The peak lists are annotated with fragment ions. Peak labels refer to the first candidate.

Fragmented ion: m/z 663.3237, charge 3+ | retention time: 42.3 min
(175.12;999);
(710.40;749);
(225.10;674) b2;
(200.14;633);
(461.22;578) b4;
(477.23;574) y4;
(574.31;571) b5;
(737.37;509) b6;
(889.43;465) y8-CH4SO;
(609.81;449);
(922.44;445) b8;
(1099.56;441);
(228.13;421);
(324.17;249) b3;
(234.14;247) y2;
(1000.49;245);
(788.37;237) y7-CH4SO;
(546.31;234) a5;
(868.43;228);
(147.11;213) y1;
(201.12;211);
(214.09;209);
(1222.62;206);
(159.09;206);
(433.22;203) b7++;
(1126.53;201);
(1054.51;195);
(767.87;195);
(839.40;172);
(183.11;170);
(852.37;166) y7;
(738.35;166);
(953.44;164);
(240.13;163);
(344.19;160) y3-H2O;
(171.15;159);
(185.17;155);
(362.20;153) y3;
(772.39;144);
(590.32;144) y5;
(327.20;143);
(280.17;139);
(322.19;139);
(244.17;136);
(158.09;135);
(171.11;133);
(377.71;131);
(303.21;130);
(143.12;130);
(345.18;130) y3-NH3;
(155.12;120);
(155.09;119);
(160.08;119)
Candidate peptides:
#1 SHVHLYQGLTDM[Oxidation]IDQSK, probability 99%
Calculated mass: 1986.9469 Da | Mass error: +1.2 ppm | Share of listed intensity explained: 41% | Backbone bonds with an ion: 13 of 16 | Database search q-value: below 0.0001 | From protein: Integrin beta (DPMN_058430, A0A9D4C1R3) | Organism: Dreissena polymorpha | Neutral mass: 1986.949 Da | Residues whose order the peaks leave open: S1-H2, L9-T10, D11-M12

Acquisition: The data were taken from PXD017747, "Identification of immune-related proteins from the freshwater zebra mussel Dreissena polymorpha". The sample analysed here came from Dreissena polymorpha. Cleaved with trypsin. Instrument | Q Exactive HF.